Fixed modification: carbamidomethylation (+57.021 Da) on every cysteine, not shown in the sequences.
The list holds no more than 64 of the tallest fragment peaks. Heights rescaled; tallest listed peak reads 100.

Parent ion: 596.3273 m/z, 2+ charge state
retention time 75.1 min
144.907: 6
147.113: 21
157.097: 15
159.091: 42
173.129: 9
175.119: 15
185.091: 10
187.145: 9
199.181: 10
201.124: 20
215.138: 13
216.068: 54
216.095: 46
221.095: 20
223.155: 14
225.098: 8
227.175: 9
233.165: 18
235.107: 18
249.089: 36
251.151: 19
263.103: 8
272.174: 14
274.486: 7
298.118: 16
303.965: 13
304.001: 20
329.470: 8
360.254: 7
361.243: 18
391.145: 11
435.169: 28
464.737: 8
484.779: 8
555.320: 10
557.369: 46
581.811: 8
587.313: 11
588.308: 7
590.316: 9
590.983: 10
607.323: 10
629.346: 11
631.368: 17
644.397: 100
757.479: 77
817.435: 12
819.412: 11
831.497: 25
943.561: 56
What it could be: {"M[+15.9949]TWISPVTLK": 0.99}
Modified residues: oxidation on M1 | Formula: C55H90N12O15S | Theoretical neutral mass: 1190.6369 Da | Precursor error: +2.6 ppm | Bonds covered: 6 of 9 | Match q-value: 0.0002 | Measured neutral mass: 1190.640 Da | Order taken from the database: M1-T2, P6-V7, T8-L9
Marked peaks:
147.113 → y1
159.091 → Imm-W
173.129 → IS-CO internal
185.091 → b2-CH4SO
187.145 → TL-CO internal
201.124 → IS internal
215.138 → TL internal
221.095 → a2
249.089 → b2
361.243 → y3
435.169 → b3
557.369 → y5
587.313 → precursor-H2O^2
644.397 → y6
757.479 → y7
943.561 → y8

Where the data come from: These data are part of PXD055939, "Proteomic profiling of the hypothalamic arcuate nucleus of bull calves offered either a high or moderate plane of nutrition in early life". The material is from Bos taurus. Tissue homogenised with beads, protein extracted and digested with the PreOmics iST kit; peptides in 3% acetonitrile/0.1% formic acid analysed by label-free nanoLC-MS/MS on an M-Class UPLC coupled to a Q Exactive HF-X; MaxQuant/Andromeda search. Conditions of this sample: material: hypothalamic arcuate nucleus. Cleaved with trypsin. These are HCD spectra.